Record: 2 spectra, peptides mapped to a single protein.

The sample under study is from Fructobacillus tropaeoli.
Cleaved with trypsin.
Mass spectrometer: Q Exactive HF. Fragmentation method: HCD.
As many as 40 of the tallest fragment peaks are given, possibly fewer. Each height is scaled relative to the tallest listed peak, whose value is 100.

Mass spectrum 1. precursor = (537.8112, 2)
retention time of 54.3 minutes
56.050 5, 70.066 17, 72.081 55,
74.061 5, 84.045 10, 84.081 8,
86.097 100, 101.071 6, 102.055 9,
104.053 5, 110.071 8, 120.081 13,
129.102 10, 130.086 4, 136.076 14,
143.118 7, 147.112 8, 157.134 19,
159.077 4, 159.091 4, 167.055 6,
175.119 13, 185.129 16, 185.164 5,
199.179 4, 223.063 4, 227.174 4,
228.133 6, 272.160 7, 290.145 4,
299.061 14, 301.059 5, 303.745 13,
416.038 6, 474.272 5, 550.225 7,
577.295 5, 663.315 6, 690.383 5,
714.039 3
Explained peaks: {"72.081": "imm V", "74.061": "a1", "86.097": "imm L/I", "159.077": "b2", "175.119": "y1", "199.179": "internal IL-CO", "227.174": "internal IL", "272.160": "b3", "290.145": "y2", "577.295": "y5", "690.383": "y6"}
Sequences that fit:
1. TGILLVTSDR: 0.99

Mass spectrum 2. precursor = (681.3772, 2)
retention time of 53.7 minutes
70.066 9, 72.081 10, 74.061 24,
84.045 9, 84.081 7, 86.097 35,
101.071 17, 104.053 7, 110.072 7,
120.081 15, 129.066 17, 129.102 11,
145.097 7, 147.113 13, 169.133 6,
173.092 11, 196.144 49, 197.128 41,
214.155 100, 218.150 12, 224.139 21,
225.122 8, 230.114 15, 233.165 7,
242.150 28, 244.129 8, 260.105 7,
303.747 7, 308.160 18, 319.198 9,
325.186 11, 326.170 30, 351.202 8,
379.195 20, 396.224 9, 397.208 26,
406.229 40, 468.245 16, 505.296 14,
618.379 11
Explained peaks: {"72.081": "imm V", "74.061": "imm T", "84.045": "imm Q-NH3", "84.081": "imm K-NH3", "86.097": "imm L/I", "101.071": "a1", "104.053": "imm M", "129.102": "y1-H2O", "145.097": "internal TA-CO", "147.113": "y1", "173.092": "internal TA", "214.155": "a2", "218.150": "y2", "224.139": "b2-H2O", "225.122": "b2-NH3", "242.150": "b2", "244.129": "internal TAA", "260.105": "internal MQ", "319.198": "y3", "325.186": "b3-H2O", "326.170": "b3-NH3", "396.224": "b4-H2O", "397.208": "b4-NH3", "406.229": "y4", "468.245": "b5-NH3", "505.296": "y5", "618.379": "y6"}
Sequences that fit:
1. QITAAMQLVSTAK: 0.99

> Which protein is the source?
ATP synthase gamma chain (atpG, A0ABM9MW43).

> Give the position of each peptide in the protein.
QITAAMQLVSTAK (19-31), TGILLVTSDR (81-90).

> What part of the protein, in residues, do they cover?
Covered residues: 23/303 (8%).